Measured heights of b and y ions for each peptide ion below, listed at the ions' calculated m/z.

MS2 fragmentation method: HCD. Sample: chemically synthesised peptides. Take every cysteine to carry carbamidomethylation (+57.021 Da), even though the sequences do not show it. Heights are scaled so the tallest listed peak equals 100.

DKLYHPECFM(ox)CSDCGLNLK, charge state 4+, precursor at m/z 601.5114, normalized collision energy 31
147.113|22 (y1)
244.129|7 (b2)
244.166|2 (y4^2+)
260.197|18 (y2)
329.171|3 (b5^2+)
352.692|12 (y6^2+)
357.213|15 (b3)
374.240|26 (y3)
410.205|2 (y7^2+)
442.219|7 (b7^2+)
446.527|14 (b10^3+)
487.324|10 (y4)
520.277|6 (b4)
522.234|69 (b8^2+)
533.736|2 (y9^2+)
544.345|63 (y5)
595.769|100 (b9^2+)
657.336|36 (b5)
669.286|43 (b10^2+)
704.376|72 (y6)
749.302|5 (b11^2+)
819.403|69 (y7)
850.331|2 (b13^2+)
906.435|21 (y8)
1043.462|2 (b8)
1066.466|11 (y9)
1190.530|5 (b9)

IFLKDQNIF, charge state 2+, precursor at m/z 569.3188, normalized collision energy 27
166.086|100 (y1)
261.160|20 (b2)
279.170|4 (y2)
373.216|1 (b6^2+)
374.244|2 (b3)
430.237|16 (b7^2+)
502.339|1 (b4)
521.272|1 (y4)
617.366|1 (b5)
745.424|4 (b6)
764.394|5 (y6)
859.467|42 (b7)
877.478|16 (y7)
1024.546|5 (y8)

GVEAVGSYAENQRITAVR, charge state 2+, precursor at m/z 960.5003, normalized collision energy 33
157.097|39 (b2)
175.119|100 (y1)
274.187|4 (y2)
286.140|56 (b3)
345.224|4 (y3)
357.177|72 (b4)
446.272|24 (y4)
456.245|17 (b5)
513.267|3 (b6)
559.356|18 (y5)
579.323|4 (y10^2+)
660.855|4 (y11^2+)
704.371|2 (y12^2+)
732.881|16 (y13^2+)
782.416|11 (y14^2+)
817.934|70 (y15^2+)
882.455|5 (y16^2+)
957.559|16 (y8)
963.442|4 (b10)
1157.639|3 (y10)
1205.543|5 (b12)
1361.644|3 (b13)
1464.755|4 (y13)

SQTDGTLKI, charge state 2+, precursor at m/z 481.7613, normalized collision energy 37
132.102|17 (y1)
216.098|92 (b2)
260.197|100 (y2)
317.146|8 (b3)
373.281|17 (y3)
416.214|2 (b8^2+)
474.329|4 (y4)
531.350|24 (y5)
646.377|16 (y6)
747.425|44 (y7)

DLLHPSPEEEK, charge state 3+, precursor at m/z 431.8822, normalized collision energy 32
147.113|13 (y1)
229.118|13 (b2)
240.134|4 (b4^2+)
276.155|13 (y2)
316.150|11 (y5^2+)
342.202|1 (b3)
405.198|10 (y3)
408.193|7 (y7^2+)
445.224|1 (b8^2+)
476.722|16 (y8^2+)
479.261|4 (b4)
533.264|3 (y9^2+)
534.241|9 (y4)
576.314|1 (b5)
589.806|1 (y10^2+)
631.293|60 (y5)
663.346|3 (b6)
718.325|14 (y6)
815.378|100 (y7)
889.441|1 (b8)
952.437|1 (y8)

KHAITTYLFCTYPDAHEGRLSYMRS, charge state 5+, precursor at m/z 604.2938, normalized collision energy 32
106.050|5 (y1)
113.071|1 (b3^3+)
266.161|5 (b2)
276.169|1 (b5^2+)
322.147|1 (y5^2+)
326.692|2 (b6^2+)
337.198|3 (b3)
359.203|1 (b9^3+)
393.191|1 (y3)
408.224|9 (b7^2+)
412.536|5 (y10^3+)
436.216|11 (y11^3+)
450.282|5 (b4)
464.766|6 (b8^2+)
474.558|2 (y12^3+)
485.250|9 (y8^2+)
506.909|46 (y13^3+)
538.300|2 (b9^2+)
549.772|8 (y9^2+)
551.330|3 (b5)
556.255|2 (y4)
561.263|12 (y14^3+)
594.946|2 (y15^3+)
594.956|2 (b15^3+)
618.301|9 (y10^2+)
643.287|4 (y5)
648.289|9 (y16^3+)
652.378|7 (b6)
653.820|38 (y11^2+)
697.312|3 (y17^3+)
711.333|11 (y12^2+)
756.371|2 (y6)
759.860|100 (y13^2+)
815.441|16 (b7)
841.391|26 (y14^2+)
891.915|30 (y15^2+)
891.930|30 (b15^2+)
928.525|8 (b8)
969.493|1 (y8)
971.930|8 (y16^2+)
1045.465|2 (y17^2+)
1075.594|2 (b9)

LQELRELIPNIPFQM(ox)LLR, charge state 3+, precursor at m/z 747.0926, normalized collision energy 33
175.119|30 (y1)
242.150|14 (b2)
288.203|2 (y2)
385.214|4 (b6^2+)
441.756|5 (b7^2+)
460.755|43 (y7^2+)
548.323|3 (y4)
622.845|10 (y10^2+)
676.381|11 (y5)
769.420|5 (b6)
823.449|14 (y6)
882.504|28 (b7)
920.502|100 (y7)
995.588|100 (b8)
1033.586|4 (y8)
1206.684|34 (b10)
1244.682|10 (y10)
1319.768|14 (b11)

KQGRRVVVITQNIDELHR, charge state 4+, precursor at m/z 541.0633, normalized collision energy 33
156.593|6 (y2^2+)
175.119|59 (y1)
213.135|5 (y3^2+)
257.161|2 (b2)
277.656|4 (y4^2+)
308.535|1 (b8^3+)
312.178|25 (y2)
313.696|2 (b5^2+)
335.169|10 (y5^2+)
346.229|2 (b9^3+)
379.912|8 (b10^3+)
391.711|6 (y6^2+)
412.764|2 (b7^2+)
422.598|3 (b11^3+)
425.262|29 (y3)
448.733|1 (y7^2+)
460.613|3 (b12^3+)
462.299|16 (b8^2+)
498.307|1 (b13^3+)
518.841|35 (b9^2+)
554.305|42 (y4)
569.364|37 (b10^2+)
633.394|65 (b11^2+)
669.331|94 (y5)
690.415|100 (b12^2+)
782.416|11 (y6)
804.471|7 (b14^2+)
868.992|4 (b15^2+)
896.458|7 (y7)

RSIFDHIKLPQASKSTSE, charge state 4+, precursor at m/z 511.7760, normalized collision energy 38
148.060|64 (y1)
235.092|32 (y2)
244.140|5 (b2)
336.140|2 (y3)
357.224|31 (b3)
370.885|3 (b9^3+)
378.693|100 (b6^2+)
403.236|16 (b10^3+)
423.172|3 (y4)
435.235|23 (b7^2+)
445.923|3 (b11^3+)
467.727|6 (y9^2+)
469.602|2 (b12^3+)
475.928|1 (y13^3+)
498.612|3 (b13^3+)
499.283|29 (b8^2+)
504.293|15 (b4)
541.311|2 (b14^3+)
551.267|11 (y5)
555.825|47 (b9^2+)
563.293|5 (y15^3+)
570.321|2 (b15^3+)
588.317|1 (y11^2+)
604.351|3 (b10^2+)
619.320|97 (b5)
638.299|17 (y6)
668.380|3 (b11^2+)
703.899|3 (b12^2+)
709.336|17 (y7)
713.388|1 (y13^2+)
747.415|4 (b13^2+)
756.379|36 (b6)
837.395|2 (y8)
869.463|17 (b7)
934.448|4 (y9)
997.558|4 (b8)
1110.642|5 (b9)

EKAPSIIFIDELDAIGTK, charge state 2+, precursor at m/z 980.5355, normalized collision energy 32
147.113|6 (y1)
248.160|6 (y2)
258.145|28 (b2)
305.182|34 (y3)
329.182|82 (b3)
418.266|17 (y4)
489.303|27 (y5)
513.267|1 (b5)
604.330|17 (y6)
622.332|1 (b11^2+)
626.351|10 (b6)
717.414|10 (y7)
736.388|1 (b13^2+)
739.435|11 (b7)
816.448|19 (y15^2+)
828.448|5 (b15^2+)
846.457|23 (y8)
851.967|8 (y16^2+)
886.503|3 (b8)
916.014|6 (y17^2+)
961.484|45 (y9)
999.587|4 (b9)
1074.568|45 (y10)
1114.614|4 (b10)
1221.636|100 (y11)
1334.720|66 (y12)
1447.804|9 (y13)
1471.768|3 (b13)
1534.836|12 (y14)
1542.805|1 (b14)
1631.889|48 (y15)
1655.889|1 (b15)
1702.926|10 (y16)

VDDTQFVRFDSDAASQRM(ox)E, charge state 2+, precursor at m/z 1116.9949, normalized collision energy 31
295.096|5 (y2)
330.130|3 (b3)
431.177|5 (b4)
451.197|3 (y3)
559.236|5 (b5)
579.255|3 (y4)
666.288|3 (y5)
706.304|11 (b6)
737.325|5 (y6)
805.373|6 (b7)
808.362|60 (y7)
837.881|4 (y14^2+)
952.434|100 (y16^2+)
961.474|10 (b8)
969.951|38 (b17^2+)
1009.947|82 (y17^2+)
1010.421|81 (y9)
1125.448|4 (y10)
1223.569|65 (b10)
1272.516|4 (y11)
1425.628|66 (b12)
1496.665|7 (b13)
1567.702|7 (b14)

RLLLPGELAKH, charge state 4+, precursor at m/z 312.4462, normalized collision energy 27
156.077|57 (y1)
251.141|12 (y7^3+)
270.192|19 (b2)
284.172|3 (y2)
327.682|7 (y6^2+)
355.209|4 (y3)
376.208|51 (y7^2+)
383.277|100 (b3)
468.293|2 (y4)
496.361|7 (b4)
597.336|6 (y5)
654.357|19 (y6)